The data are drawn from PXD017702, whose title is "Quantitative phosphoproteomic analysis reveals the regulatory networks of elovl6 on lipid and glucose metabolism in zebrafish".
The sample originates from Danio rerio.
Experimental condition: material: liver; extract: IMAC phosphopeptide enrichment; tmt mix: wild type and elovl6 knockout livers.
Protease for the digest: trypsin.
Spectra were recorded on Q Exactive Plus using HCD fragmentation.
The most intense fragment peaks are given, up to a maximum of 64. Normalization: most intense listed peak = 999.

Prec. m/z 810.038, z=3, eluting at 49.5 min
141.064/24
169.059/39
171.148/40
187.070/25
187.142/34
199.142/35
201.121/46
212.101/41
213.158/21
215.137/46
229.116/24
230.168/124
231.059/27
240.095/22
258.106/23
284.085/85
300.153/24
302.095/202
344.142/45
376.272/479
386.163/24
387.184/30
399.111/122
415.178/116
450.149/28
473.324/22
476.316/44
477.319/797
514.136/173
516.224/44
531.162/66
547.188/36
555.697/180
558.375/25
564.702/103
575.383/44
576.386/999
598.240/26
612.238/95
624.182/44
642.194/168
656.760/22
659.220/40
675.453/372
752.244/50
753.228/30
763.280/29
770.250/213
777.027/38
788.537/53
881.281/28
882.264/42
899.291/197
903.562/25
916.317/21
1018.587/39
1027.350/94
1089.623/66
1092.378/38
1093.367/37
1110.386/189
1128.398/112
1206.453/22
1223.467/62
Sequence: (ac)-S(ph)GDDDQQEQTIADDLVVTK(tmt)
P(correct): 99%
Not ruled out: none close
Modifications: acetylation on the N-terminus, phosphorylation on S1 and a TMT 6/10/11-plex tag on K19; Theoretical neutral mass: 2427.0893 Da; Organism: Danio rerio; Residues the ladder does not order: S1-I11
Assigned peaks:
169.059	b2-H3PO4
171.148	int(VV-CO)
187.070	int(AD)
187.142	int(TI-CO)
199.142	int(VV)
201.121	int(VT)
213.158	int(LV)
215.137	int(TI)
229.116	int(DL)
230.168	tag ion
231.059	int(DD)
240.095	int(QE-H2O)
258.106	int(QE)
284.085	b3-H3PO4
300.153	int(IAD)
302.095	int(ADD)
344.142	int(DDL)
376.272	y1
386.163	int(QQE)
399.111	b4-H3PO4
415.178	int(IADD)
477.319	y2
514.136	b5-H3PO4
558.375	y3-H2O
576.386	y3
642.194	b6-H3PO4
675.453	y4
770.250	b7-H3PO4
788.537	y5
899.291	b8-H3PO4
903.562	y6
1018.587	y7
1027.350	b9-H3PO4
1089.623	y8
1128.398	b10-H3PO4